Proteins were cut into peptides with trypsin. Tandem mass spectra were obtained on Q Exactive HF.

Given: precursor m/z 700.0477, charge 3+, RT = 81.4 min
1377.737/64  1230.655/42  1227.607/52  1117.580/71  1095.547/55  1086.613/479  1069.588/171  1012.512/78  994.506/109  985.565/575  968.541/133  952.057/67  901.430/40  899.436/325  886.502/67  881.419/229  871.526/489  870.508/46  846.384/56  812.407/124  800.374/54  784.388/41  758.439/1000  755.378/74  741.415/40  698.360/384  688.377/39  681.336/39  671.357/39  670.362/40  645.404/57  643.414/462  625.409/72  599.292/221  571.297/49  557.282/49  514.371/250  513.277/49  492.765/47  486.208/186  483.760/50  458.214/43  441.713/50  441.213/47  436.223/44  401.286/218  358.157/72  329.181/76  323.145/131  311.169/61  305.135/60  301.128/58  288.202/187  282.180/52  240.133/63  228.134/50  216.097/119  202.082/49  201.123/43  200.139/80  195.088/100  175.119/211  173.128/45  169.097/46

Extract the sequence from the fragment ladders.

The 3+ precursor ion, m/z 700.0477, has neutral mass 2097.121 Da.

y series | from C-terminus | start H2O + H+ (19.018):
y1 175.119: +156.101 = R
y2 288.202: +113.083 = L/I
y3 401.286: +113.084 = L/I
y4 514.371: +113.085 = L/I
y5 643.414: +129.043 = E
y6 758.439: +115.025 = D
y7 871.526: +113.087 = L/I
y8 985.565: +114.039 = N
y9 1086.613: +101.048 = T
End of the y ladder to MH+: 1011.52 = a gap (residues unknown)

Series: b; read from: N-terminus; start: a proton (1.007):
b(n) 323.145: +322.138 = a gap (residues unknown)
b(n) 486.208: +163.063 = Y
b(n) 599.292: +113.084 = L/I
b(n) 698.360: +99.068 = V
b(n) 755.378: +57.018 = G
b(n) 812.407: +57.029 = G
b(n) 899.436: +87.029 = S
b(n) 1012.512: +113.076 = L/I
b(n) 1227.607: +215.095 = a gap that could be N + T, or Q + S

From these steps alone: <322.138>YLVGGSLTNLDELLLR. Each L may be isoleucine.

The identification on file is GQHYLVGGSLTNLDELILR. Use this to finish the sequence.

GQH accounts for the 322.138 gap (calc. 322.139).
Whole peptide: calculated 2097.122 Da, measured 2097.121.

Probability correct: 99%
Fragment ions: 175.12 y1; 288.20 y2; 401.29 y3; 514.37 y4; 643.41 y5; 758.44 y6; 871.53 y7; 985.57 y8; 1086.61 y9; 323.15 b3; 486.21 b4; 599.29 b5; 698.36 b6; 755.38 b7; 812.41 b8; 899.44 b9; 1012.51 b10; 557.28 b11^2; 1227.61 b12; 741.42 y6-NH3; 968.54 y8-NH3; 1069.59 y9-NH3; 305.14 b3-H2O; 681.34 b6-NH3; 881.42 b9-H2O; 441.21 b9-H2O^2; 994.51 b10-H2O; 1095.55 b11-H2O; 458.21 a4; 571.30 a5; 670.36 a6; 173.13 SL-CO internal; 200.14 NL-CO internal; 201.12 SL internal; 202.08 GGS internal; 216.10 TN internal; 228.13 NL internal; 301.13 HY internal; 311.17 LTN-H2O internal; 329.18 LTN internal; 358.16 LDE internal; 513.28 HYLV internal; 441.71 b9-H2O^2 isotope